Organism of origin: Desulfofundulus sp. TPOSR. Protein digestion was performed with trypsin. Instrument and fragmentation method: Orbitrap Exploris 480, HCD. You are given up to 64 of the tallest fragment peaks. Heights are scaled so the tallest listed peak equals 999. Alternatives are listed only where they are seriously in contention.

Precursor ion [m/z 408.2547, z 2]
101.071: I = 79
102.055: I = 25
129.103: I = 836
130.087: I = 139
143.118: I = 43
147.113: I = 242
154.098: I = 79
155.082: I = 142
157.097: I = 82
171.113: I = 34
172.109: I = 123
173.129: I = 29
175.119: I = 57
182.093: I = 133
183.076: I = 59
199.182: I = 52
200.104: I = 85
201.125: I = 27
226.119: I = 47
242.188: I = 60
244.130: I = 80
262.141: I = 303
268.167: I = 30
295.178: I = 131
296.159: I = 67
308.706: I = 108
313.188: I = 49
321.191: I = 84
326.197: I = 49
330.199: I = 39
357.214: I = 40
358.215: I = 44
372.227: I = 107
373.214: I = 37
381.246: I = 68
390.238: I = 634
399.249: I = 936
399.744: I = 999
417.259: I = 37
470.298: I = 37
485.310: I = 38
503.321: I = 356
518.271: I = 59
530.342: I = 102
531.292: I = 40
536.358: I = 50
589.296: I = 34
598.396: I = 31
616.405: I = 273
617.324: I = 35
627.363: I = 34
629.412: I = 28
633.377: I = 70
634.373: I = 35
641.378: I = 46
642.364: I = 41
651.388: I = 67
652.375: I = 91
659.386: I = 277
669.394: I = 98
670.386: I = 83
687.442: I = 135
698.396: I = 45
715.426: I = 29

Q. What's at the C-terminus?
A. It is lysine (K).

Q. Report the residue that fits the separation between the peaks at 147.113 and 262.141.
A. The residue mass of aspartate (D) is 115.027, which matches the gap of 115.028.

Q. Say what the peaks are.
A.
mz,ion
101.071,a1
129.103,y1-H2O
130.087,y1-NH3
147.113,y1
172.109,a2
182.093,b2-H2O
183.076,b2-NH3
200.104,b2
242.188,IK internal
244.130,y2-H2O
262.141,y2
295.178,b3-H2O
296.159,b3-NH3
308.706,y5 2+
313.188,b3
326.197,b6-H2O 2+
357.214,IKD internal
372.227,y3-H2O
373.214,y3-NH3
390.238,y3
399.249,prec-H2O 2+
399.744,prec-NH3 2+
470.298,LIKD internal
485.310,y4-H2O
503.321,y4
536.358,b5-H2O
598.396,y5-H2O
616.405,y5
651.388,b6-H2O
652.375,b6-NH3
669.394,b6
687.442,y6

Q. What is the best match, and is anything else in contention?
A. QALIKDK 99%

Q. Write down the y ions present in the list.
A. y1, y2, y3, y4, y5 and y6.

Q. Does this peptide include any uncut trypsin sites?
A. The enzyme failed to cut after K5, giving a count of 1.